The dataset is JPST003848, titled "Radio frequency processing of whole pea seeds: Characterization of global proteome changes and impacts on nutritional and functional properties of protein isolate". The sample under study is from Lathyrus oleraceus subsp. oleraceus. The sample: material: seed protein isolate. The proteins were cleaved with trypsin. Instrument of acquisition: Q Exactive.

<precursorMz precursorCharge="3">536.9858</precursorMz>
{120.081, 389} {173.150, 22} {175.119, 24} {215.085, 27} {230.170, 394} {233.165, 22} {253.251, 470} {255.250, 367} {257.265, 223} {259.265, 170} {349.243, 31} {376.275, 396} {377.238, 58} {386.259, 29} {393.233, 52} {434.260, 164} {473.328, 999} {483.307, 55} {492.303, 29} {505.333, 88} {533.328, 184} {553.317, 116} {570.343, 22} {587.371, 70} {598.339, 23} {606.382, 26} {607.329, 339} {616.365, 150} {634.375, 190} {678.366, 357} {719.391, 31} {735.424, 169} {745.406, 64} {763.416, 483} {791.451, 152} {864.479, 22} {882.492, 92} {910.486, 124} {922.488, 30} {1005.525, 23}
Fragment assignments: 473.328: y2, 376.275: y1, 230.170: whole tag, 678.366: b4, 607.329: b3, 791.451: b5, 393.233: b1, 922.488: b6, 492.303: b2, 1005.525: b7-18
Assignment: (tmt)-YVDAIMTIPK(tmt) (prob. 99%)
Molecular formula: C69[13C]8H127N13[15N]2O19S | Monoisotopic mass: 1607.9362 Da | Error: -0.4 ppm | Bonds covered: 8 of 9 | Protein's organism: Pisum sativum | Residues whose order the peaks leave open: T7-I8